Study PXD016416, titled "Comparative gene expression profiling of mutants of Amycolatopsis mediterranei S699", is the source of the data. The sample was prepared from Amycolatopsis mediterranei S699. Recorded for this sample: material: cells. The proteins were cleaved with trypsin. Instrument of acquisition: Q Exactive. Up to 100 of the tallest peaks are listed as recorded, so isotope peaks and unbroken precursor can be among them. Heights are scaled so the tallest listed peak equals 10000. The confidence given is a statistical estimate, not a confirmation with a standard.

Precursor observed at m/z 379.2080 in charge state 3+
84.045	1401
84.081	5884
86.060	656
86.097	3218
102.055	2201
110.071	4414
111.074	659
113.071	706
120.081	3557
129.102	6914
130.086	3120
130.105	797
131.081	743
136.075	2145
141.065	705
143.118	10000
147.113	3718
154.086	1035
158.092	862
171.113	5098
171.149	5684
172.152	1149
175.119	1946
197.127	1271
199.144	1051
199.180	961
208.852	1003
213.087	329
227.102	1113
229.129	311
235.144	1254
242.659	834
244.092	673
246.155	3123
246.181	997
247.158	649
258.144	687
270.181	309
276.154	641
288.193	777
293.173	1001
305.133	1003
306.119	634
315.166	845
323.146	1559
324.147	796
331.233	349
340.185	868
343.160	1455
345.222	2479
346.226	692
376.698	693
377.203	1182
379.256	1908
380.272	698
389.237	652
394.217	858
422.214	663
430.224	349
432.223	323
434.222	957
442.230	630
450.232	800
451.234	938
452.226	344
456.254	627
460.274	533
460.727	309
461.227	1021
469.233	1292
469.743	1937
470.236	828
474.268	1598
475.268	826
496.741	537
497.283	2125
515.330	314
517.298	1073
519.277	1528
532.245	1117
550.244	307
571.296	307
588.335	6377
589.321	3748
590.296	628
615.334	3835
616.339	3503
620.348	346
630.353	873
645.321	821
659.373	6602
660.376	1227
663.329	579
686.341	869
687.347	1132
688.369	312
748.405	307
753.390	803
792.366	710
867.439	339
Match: VVANHPELEK
Reliability: 99%
Modifications: none | Chemical formula: C50H82N14O16 | Error: -1.0 ppm | Bond coverage: 7 of 9 | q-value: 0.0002 | Protein: ATP synthase subunit delta (atpH, A0A9R0P4Z2) | Protein positions: 132-141 | Neutral mass: 1134.602 Da | Order not shown by the fragments: P6-E7
Annotated peaks: imm E-18 84.05 | imm K-17 84.08 | imm L/I 86.10 | imm E 102.06 | imm H 110.07 | imm H iso1 111.07 | y1-18 129.10 | y1-17 130.09 | y1-18 iso1 130.11 | y1 147.11 | a2 171.15 | a2 iso1 172.15 | b2 199.14 | y2-18 258.14 | b3 270.18 | y2 276.15 | ANH internal 323.15 | PEL internal 340.19 | y6(2+) 376.70 | y3 389.24 | b8-17(2+) 422.21 | y8-17(2+) 460.73 | y8(2+) 469.23 | y5 615.33